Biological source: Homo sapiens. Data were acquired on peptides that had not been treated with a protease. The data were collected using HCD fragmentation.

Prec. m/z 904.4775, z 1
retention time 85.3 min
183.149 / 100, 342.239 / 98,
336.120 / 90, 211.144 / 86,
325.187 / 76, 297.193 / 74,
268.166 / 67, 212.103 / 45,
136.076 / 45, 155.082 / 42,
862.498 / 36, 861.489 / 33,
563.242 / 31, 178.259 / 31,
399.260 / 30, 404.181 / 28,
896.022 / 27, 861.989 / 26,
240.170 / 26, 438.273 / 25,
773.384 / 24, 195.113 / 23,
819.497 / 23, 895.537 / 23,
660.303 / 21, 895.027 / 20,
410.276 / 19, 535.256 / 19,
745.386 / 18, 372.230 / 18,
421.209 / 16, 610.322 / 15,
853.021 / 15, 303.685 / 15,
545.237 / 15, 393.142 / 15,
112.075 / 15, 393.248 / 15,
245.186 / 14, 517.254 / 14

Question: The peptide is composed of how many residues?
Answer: Its length is 9 residues.

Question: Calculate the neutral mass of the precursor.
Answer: Subtract 1.00728 from the m/z and multiply the result by 1: 903.470 Da.

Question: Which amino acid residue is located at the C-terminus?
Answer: L/I (leucine or isoleucine).

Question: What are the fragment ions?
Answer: {"245.186": "y2 +II", "342.239": "y3 +P", "399.260": "y4 +G", "336.120": "b3 +YGD", "563.242": "b6 +LGG", "660.303": "b7 +P", "773.384": "b8 +I", "545.237": "b6-H2O", "745.386": "a8", "212.103": "int. GGP", "268.166": "int. GPI", "325.187": "int. LGGP", "136.076": "Y immonium"}

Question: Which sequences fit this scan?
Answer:
1) YGDLGGPII: almost certain, 99%

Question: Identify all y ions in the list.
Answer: y2, y3 and y4.